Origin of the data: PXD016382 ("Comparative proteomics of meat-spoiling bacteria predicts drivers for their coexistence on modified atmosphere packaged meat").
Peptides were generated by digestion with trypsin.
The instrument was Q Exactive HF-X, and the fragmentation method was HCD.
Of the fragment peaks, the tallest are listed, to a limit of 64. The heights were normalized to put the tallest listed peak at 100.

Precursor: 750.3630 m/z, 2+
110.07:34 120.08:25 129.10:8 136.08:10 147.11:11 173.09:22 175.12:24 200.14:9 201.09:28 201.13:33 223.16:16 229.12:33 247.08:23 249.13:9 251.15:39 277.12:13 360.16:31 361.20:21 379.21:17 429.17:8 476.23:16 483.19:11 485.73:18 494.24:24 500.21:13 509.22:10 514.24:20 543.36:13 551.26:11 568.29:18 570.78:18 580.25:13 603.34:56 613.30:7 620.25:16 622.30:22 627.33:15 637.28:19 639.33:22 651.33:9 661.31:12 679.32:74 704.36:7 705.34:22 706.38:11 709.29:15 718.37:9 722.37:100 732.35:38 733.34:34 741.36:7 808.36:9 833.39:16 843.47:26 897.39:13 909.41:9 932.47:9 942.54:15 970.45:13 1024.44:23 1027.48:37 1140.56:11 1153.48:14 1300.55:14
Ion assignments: 175.12 = y1; 603.34 = y5; 718.37 = y6; 833.39 = y7; 970.45 = y8; 485.73 = y8²⁺; 1027.48 = y9; 514.24 = y9²⁺; 1140.56 = y10; 570.78 = y10²⁺; 627.33 = y11²⁺; 247.08 = b2; 360.16 = b3; 897.39 = b8; 741.36 = prec-H2O²⁺; 110.07 = Imm-H
Best candidate: MDILGHDDPTMVR
How sure: 99%
PTMs: none | Molecular formula: C62H102N18O21S2 | Calculated monoisotopic mass: 1498.6908 Da | Intensity explained: 26% | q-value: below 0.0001 | Order taken from the database: M1-D2, P9-V12